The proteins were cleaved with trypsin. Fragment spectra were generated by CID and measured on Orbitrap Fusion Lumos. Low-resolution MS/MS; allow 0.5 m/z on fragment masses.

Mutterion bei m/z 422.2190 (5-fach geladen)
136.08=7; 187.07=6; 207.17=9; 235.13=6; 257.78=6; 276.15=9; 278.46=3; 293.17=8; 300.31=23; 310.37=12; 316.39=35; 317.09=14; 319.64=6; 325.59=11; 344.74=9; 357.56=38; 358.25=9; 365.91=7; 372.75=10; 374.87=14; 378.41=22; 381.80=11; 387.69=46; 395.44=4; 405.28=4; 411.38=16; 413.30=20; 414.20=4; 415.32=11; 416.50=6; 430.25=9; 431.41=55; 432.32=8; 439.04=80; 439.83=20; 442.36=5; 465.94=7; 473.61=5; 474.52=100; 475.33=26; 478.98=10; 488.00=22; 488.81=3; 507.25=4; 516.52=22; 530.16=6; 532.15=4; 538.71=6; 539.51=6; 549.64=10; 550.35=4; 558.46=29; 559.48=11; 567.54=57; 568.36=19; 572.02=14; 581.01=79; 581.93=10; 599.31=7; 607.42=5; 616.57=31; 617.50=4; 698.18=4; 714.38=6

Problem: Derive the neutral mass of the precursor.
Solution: It is 2106.059 Da, since (m/z − 1.00728) × 5 gives that value.

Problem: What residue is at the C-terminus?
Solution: Arginine, R.

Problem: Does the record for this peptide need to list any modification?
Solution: Nope.

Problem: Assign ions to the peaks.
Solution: 136.08 is immonium Y, 207.17 is b3 2+ or y3 2+, 276.15 is y2 or b2, 300.31 is y4 2+, 344.74 is b9 3+, 374.87 is b6 2+, 387.69 is b10 3+, 411.38 is b11 3+, 413.30 is y3 or b3, 431.41 is b7 2+, 439.04 is y6 2+, 474.52 is y7 2+, 478.98 is b8-H2O 2+, 488.00 is b8 2+, 516.52 is b9 2+, 538.71 is y8 2+, 567.54 is y9 2+, 572.02 is b10-H2O 2+, 581.01 is b10 2+, 599.31 is y4, 616.57 is b11 2+

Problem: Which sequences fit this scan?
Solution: {"FKHTPHLLGEAYNWHTR": "99%"}

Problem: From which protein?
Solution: Acetyl-CoA hydrolase (L860_06380, A0A9X5R3K9), residues 478 to 494; number of other genes with the same peptide: 1.

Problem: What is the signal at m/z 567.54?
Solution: The annotation at m/z 567.54 is y9 2+, which stands for the last 9 residues (GEAYNWHTR), charge 2+.

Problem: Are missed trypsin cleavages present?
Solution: Yes, 1: after K2.